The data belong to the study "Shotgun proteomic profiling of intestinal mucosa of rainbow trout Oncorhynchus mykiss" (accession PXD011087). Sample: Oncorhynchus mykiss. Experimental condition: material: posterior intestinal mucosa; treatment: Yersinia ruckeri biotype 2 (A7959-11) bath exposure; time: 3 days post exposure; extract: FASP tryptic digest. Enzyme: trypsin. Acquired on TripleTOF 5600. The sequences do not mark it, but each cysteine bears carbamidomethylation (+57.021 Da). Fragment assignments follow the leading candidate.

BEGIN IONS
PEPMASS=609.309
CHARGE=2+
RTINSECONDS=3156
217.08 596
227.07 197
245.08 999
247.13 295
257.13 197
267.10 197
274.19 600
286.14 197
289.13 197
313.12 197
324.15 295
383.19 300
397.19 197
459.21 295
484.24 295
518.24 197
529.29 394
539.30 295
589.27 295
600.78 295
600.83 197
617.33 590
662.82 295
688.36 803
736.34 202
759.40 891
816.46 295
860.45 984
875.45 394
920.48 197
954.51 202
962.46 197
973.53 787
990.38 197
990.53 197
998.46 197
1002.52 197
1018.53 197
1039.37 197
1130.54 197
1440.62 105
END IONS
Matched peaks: [(217.08, "a2"), (227.07, "b2-H2O"), (245.08, "b2"), (274.19, "y2"), (459.21, "b4"), (600.78, "prec-NH3 2+"), (617.33, "y5"), (688.36, "y6"), (759.40, "y7"), (860.45, "y8"), (973.53, "y9")]
Peptide call: DELTAAVEDVR
Posterior probability: 0.90
Other contenders: n/a
Modified residues: none; Calculated mass: 1216.5935 Da; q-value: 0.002